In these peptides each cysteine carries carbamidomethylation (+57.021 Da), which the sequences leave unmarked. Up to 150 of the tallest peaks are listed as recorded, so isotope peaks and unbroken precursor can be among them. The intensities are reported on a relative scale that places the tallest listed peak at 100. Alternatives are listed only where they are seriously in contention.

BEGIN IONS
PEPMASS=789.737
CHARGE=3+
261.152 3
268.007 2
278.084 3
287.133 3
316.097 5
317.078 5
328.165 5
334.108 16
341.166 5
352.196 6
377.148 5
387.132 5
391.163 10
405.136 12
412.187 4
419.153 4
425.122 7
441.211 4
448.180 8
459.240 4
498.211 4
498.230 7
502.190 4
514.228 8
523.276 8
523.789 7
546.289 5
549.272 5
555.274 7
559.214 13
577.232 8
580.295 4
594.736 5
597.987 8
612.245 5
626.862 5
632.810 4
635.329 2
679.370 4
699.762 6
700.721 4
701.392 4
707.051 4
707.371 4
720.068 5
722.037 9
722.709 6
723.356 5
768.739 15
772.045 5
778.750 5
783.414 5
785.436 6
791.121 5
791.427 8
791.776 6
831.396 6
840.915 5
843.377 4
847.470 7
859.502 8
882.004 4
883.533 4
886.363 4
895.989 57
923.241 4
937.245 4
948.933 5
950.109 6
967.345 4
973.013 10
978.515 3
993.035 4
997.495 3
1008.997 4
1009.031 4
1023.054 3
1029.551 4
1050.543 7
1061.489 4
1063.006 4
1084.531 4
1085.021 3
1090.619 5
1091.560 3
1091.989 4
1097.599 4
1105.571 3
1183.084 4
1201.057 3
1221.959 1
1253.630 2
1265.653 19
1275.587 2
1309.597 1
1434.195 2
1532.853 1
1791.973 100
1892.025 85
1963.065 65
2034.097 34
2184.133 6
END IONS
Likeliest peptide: GEM(ox)AATPAGFAHLTHLLMGLAGGK (high)
PTMs: oxidation on M3
Cleavages seen: 8 of 23
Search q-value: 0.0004
Fragment matches: y3 at 261.152, b3-H2O at 316.097, b3 at 334.108, int. HLT at 352.196, a4 at 377.148, b4-H2O at 387.132, int. M(ox)AAT at 391.163, b4 at 405.136, b6-H2O at 559.214, b6 at 577.232, y14-NH3++ at 701.392, y17++ at 847.470, y9 at 859.502, y18++ at 895.989, y20-H2O++ at 973.013, y21-NH3++ at 1009.031, y11 at 1097.599, y19 at 1892.025, y20 at 1963.065, y21 at 2034.097

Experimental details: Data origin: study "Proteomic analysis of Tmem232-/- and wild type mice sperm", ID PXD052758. This one is from Mus musculus. Sample details: material: sperm from caudal epididymis; time: 8 weeks old; multiplexed genotypes: Tmem232 knockout and wild type. Protease for the digest: trypsin. Run on timsTOF Pro. Note that fragments of known charge are reported as if singly charged.